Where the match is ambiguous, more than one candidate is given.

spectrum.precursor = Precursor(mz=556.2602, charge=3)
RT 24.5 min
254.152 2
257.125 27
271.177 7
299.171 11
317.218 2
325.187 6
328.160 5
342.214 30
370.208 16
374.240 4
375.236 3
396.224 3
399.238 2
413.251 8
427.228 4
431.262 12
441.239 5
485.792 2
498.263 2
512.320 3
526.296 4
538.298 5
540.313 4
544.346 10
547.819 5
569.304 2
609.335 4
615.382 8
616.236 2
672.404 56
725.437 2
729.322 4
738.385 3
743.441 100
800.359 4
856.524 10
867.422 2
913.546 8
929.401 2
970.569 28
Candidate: AHYEDLAEEAYSLR
Chance of being right: 90%
Elemental formula: C73H107N19O26; Mass error: -2.8 ppm; Bonds covered: 7 of 13; Protein: Serine/threonine-protein kinase pkn2 (pkn2, P54736); Location: 728-741; Neutral mass: 1665.759 Da
Fragment ions: y3 (375.24), y4 (538.30), y5 (609.34), y6 (738.39), y7 (867.42), b5 (616.24), b6 (729.32), b7 (800.36), b8 (929.40), y2-NH3 (271.18)
Likely also present: AAGGIAGALGGIGK/2 at m/z 556.82, with b4 (257.13), y3 (317.22), b5 (370.21), y4 (374.24), y5 (431.26), y6 (544.35), b8 (569.30), y7 (615.38), y8 (672.40), y9 (743.44), y10 (856.52), y11 (913.55), y12 (970.57)

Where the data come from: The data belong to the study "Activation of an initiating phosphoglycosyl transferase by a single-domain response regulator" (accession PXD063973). Sample organism: Myxococcus xanthus DK 1622. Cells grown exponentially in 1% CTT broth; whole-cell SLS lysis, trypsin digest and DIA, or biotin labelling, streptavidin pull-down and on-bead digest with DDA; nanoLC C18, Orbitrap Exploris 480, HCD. The proteins underwent trypsin digestion. Acquisition: HCD on Orbitrap Exploris 480.